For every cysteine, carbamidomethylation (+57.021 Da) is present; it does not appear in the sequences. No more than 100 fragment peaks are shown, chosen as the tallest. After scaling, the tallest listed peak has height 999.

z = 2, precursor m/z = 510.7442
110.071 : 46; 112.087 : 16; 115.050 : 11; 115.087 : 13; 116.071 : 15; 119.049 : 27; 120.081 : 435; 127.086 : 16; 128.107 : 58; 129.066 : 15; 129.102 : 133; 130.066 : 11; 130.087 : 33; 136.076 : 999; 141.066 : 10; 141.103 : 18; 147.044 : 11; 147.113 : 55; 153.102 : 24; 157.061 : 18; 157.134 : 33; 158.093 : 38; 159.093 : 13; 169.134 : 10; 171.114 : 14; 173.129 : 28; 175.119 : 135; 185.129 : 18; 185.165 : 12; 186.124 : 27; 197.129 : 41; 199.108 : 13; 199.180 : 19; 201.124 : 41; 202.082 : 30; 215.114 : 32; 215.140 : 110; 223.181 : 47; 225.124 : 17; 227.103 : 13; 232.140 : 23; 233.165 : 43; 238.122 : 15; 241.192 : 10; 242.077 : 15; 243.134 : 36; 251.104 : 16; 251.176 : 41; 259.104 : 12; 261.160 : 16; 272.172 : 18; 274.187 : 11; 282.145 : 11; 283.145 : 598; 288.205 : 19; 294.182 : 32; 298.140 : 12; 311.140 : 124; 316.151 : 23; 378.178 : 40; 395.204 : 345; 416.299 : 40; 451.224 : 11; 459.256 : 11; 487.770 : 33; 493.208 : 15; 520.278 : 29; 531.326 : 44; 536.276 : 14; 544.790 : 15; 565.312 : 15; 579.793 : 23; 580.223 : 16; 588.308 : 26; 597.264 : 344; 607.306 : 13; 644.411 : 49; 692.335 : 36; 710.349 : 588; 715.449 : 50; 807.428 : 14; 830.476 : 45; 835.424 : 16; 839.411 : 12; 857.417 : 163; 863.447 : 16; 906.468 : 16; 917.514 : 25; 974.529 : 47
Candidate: YFLSDYGR
Confidence: 99%
Molecular formula: C48H65N11O14
Monoisotopic mass: 1019.4712 Da
Mass error: +2.5 ppm
Intensity explained: 70%
Bonds covered: 6 of 7
Observed mass: 1019.474 Da
What each peak is:
112.087 imm R-NH3
120.081 imm F
136.076 imm Y
158.093 y1-NH3
173.129 internal LS-CO
175.119 y1
201.124 internal LS
215.114 y2-NH3
232.140 y2
233.165 internal FL-CO
261.160 internal FL
283.145 a2
298.140 internal LSD-H2O
311.140 b2
316.151 internal LSD
378.178 y3-NH3
395.204 y3
493.208 y4-NH3
597.264 y5
692.335 y6-H2O
710.349 y6
839.411 y7-H2O
857.417 y7
Probable second peptide in the scan: ELISNGSDALDKIR/3 at m/z 510.94, with b2 243.134, y2 288.205, y3 416.299, y4 531.326, y5 644.411, y6 715.449, y7 830.476, y9 974.529

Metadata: The sample derives from Bombyx mori. Sample conditions: material: whole animal; time: pupa, day 3 post-pupation; stage: pupa. Digest: trypsin. The instrument was Orbitrap Exploris 480, and the fragmentation method was HCD.